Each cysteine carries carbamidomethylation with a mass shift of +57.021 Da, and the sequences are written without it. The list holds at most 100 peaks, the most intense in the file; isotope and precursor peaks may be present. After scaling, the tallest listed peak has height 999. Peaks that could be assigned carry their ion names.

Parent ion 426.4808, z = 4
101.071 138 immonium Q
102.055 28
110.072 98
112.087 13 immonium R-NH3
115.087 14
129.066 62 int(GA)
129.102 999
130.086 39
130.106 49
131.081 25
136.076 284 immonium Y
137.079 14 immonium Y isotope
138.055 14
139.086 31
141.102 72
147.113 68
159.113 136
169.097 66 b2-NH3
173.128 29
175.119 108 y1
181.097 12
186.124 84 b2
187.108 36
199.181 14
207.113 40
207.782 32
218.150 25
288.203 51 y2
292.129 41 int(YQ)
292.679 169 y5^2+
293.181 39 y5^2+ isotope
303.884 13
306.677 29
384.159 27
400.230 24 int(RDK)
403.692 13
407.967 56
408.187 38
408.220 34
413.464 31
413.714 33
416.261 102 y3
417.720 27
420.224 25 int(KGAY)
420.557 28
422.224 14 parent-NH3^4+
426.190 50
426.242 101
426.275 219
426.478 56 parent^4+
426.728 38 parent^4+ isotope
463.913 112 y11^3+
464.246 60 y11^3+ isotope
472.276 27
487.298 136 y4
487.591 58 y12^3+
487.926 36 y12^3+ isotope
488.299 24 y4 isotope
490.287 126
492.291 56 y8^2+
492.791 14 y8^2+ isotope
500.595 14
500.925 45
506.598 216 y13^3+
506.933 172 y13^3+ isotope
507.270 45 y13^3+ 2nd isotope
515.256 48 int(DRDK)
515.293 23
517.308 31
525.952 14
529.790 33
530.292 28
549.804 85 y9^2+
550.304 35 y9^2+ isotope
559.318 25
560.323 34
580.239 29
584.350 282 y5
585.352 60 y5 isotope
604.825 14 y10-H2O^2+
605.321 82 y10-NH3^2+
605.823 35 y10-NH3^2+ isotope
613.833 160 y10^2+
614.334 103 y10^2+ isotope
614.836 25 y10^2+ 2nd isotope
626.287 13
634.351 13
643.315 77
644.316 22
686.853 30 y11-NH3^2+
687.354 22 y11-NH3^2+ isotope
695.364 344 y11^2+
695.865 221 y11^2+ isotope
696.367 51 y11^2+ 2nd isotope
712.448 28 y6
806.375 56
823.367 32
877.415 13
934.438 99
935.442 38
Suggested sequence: GKGAYQDRDKPAQIR (confident)
Modified residues: none; Theoretical neutral mass: 1701.8911 Da; Share of listed intensity explained: 54%; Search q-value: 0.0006; Source protein: T-complex protein 1 subunit delta (CCT4, P50991); Order taken from the database: G1-K2, R8-D9

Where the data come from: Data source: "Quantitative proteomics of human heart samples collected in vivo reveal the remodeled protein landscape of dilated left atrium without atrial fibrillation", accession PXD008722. Taxon: Homo sapiens. Conditions of this sample: material: right atrium biopsy; clinical group: mitral valve regurgitation; fraction: 8. Proteolysis: trypsin. Instrument: Q Exactive; fragmentation: HCD.